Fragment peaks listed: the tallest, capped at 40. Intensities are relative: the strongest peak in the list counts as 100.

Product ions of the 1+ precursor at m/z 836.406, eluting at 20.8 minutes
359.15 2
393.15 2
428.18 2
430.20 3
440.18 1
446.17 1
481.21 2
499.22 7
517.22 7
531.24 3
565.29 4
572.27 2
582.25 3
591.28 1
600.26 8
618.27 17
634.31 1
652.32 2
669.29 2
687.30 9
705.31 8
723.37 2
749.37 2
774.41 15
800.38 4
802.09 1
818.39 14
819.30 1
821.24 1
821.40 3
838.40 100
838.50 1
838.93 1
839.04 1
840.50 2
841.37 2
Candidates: {"SPSSSATSL": "98%"}
Modified residues: none; Chemical formula: C33H57N9O16; Monoisotopic mass: 835.3923 Da; Explained intensity: 34%; Taxon: Homo sapiens; Precursor neutral mass: 835.399 Da; Order not fixed by the main ion series: S5-A6
Marked peaks: 652.32 y7 | 749.37 y8 | 359.15 b4 | 517.22 b6 | 618.27 b7 | 705.31 b8 | 634.31 y7-H2O | 428.18 b5-H2O | 499.22 b6-H2O | 600.26 b7-H2O | 687.30 b8-H2O | 818.39 precursor-H2O | 531.24 internal PSSSAT

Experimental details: Sample origin: Homo sapiens. Recorded for this sample: material: pancreatic islets; clinical group: non-diabetic donor; treatment: none (untreated); extract: HLA class I-bound peptides (W6/32 immunoprecipitation). Was there a digestion step? No, the peptides were measured without protease treatment. Acquisition was done on timsTOF SCP.